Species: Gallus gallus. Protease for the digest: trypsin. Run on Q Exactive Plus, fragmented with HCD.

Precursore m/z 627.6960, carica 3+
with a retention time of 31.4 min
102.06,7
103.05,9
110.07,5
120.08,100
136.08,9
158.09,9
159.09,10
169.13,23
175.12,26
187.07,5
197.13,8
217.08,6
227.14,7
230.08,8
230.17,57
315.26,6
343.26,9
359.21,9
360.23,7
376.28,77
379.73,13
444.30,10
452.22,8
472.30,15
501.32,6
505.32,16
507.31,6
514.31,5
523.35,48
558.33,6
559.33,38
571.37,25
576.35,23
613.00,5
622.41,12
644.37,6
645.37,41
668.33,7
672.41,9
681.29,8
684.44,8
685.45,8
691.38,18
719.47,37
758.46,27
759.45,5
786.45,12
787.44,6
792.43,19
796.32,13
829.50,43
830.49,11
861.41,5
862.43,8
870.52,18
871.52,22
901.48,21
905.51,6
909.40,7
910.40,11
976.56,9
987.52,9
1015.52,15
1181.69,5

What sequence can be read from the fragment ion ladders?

In neutral form, the 3+ precursor at m/z 627.6960 has a mass of 1880.066 Da.

y series read C-terminus first; origin at water plus a proton (19.018):
y1 376.28: +357.26 = K(+229.16)
y2 505.32: +129.04 = E
y3 576.35: +71.03 = A
y4 691.38: +115.03 = D
y5 792.43: +101.05 = T
y6 905.51: +113.08 = L/I
From the end of the y ladder to the whole peptide (MH+): 975.56 = an unread stretch

b ladder, starting at 1.007 for a proton, read from the N-terminus:
b(n) 645.37: +644.36 = an unread stretch
b(n) 758.46: +113.09 = L/I
b(n) 829.50: +71.04 = A
b(n) 976.56: +147.06 = F

Putting the steps together: [644.36 Da]LAFLTDAEK(+229.16). This is not a full sequence. Any L could be I.

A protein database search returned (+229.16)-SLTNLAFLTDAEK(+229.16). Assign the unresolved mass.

644.36: (+229.16)-SLTN, 644.370 by calculation
Calculated mass 1880.066 Da; observed 1880.066 Da.

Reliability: confident
Ion assignments:
376.28 y1
505.32 y2
576.35 y3
691.38 y4
792.43 y5
905.51 y6
645.37 b4
758.46 b5
829.50 b6
976.56 b7
559.33 y3-NH3
187.07 internal-DA
217.08 internal-TD
102.06 imm E
120.08 imm F
230.17 tag ion